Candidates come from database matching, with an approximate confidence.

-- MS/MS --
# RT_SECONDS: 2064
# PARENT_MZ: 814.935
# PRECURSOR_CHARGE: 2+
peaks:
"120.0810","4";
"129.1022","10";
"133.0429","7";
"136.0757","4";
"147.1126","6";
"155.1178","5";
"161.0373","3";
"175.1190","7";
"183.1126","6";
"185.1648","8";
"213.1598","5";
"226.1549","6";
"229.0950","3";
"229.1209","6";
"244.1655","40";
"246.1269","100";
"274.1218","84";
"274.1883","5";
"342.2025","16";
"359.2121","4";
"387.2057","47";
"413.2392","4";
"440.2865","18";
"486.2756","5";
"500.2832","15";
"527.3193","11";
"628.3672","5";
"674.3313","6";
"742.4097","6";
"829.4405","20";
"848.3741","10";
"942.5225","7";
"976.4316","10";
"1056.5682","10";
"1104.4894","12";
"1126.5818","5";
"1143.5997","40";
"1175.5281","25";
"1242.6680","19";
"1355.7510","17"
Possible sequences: {"C(cam)ILVSNLSNTSPVPK": 0.99}
Modifications: carbamidomethylation on C1
Calculated monoisotopic mass: 1627.8603 Da
Intensity explained: 77%
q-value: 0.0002
Protein: Fatty acid synthase (FASN, F7DDN1)
Location: 1553-1567
Precursor neutral mass: 1627.855 Da
Peak assignments: 147.1126 -> y1 +K, 244.1655 -> y2 +P, 440.2865 -> y4 +PV, 527.3193 -> y5 +S, 628.3672 -> y6 +T, 742.4097 -> y7 +N, 829.4405 -> y8 +S, 942.5225 -> y9 +L, 1056.5682 -> y10 +N, 1143.5997 -> y11 +S, 1242.6680 -> y12 +V, 1355.7510 -> y13 +L, 274.1218 -> b2 +C(cam)I, 387.2057 -> b3 +L, 486.2756 -> b4 +V, 129.1022 -> y1-H2O, 226.1549 -> y2-H2O, 1126.5818 -> y11-NH3, 133.0429 -> a1, 246.1269 -> a2, 359.2121 -> a3, 185.1648 -> internal-LV-CO, 213.1598 -> internal-LV

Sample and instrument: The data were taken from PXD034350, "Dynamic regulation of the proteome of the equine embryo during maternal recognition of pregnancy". Species: Equus caballus. Sample conditions: material: embryo (conceptus). Proteolytic enzyme: trypsin. Tandem mass spectra were obtained on Q Exactive HF by means of HCD fragmentation.